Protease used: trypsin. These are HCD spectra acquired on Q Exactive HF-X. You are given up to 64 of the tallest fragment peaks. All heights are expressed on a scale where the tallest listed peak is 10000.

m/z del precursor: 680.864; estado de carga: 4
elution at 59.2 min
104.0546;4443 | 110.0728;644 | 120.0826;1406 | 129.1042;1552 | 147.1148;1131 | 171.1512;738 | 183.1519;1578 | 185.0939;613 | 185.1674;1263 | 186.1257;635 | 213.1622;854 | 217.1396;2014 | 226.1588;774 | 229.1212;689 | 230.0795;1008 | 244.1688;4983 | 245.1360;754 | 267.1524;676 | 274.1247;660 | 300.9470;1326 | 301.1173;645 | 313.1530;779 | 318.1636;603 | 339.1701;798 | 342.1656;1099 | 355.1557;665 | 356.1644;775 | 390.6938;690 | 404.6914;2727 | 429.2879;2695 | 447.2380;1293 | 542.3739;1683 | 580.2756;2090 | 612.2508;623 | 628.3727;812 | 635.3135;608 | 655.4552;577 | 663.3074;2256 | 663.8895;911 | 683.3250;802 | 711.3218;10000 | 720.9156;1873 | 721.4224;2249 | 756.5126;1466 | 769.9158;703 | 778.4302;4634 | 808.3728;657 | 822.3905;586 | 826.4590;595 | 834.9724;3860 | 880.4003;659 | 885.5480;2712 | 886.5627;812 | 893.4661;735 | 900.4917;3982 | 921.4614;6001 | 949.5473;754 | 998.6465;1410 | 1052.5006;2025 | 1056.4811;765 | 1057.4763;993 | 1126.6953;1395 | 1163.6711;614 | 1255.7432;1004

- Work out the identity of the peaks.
  147.11: y1; 244.17: y2; 429.29: y4; 542.37: y5; 655.46: y6; 756.51: y7; 885.55: y8; 998.65: y9; 1126.70: y10; 1255.74: y11; 628.37: y11²⁺; 663.89: y12²⁺; 720.92: y13²⁺; 778.43: y14²⁺; 834.97: y15²⁺; 900.49: y16²⁺; 580.28: b5; 711.32: b6; 356.16: b6²⁺; 808.37: b7; 404.69: b7²⁺; 921.46: b8; 1052.50: b9; 129.10: y1-H2O; 226.16: y2-H2O; 769.92: y14-NH3²⁺; 826.46: y15-NH3²⁺; 447.24: b4-H2O; 171.15: a2; 683.33: a6; 893.47: a8; 186.13: internal GK; 217.14: internal IM-CO; 229.12: internal VE; 230.08: internal DN; 245.14: internal IM; 301.12: internal DNA; 104.05: immonium M; 110.07: immonium H; 721.42: y13²⁺ iso1

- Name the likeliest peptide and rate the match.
  VVEHDMPIMLDNAEQLETLLGKPK
ID confidence: high

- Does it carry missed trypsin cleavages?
  No missed sites.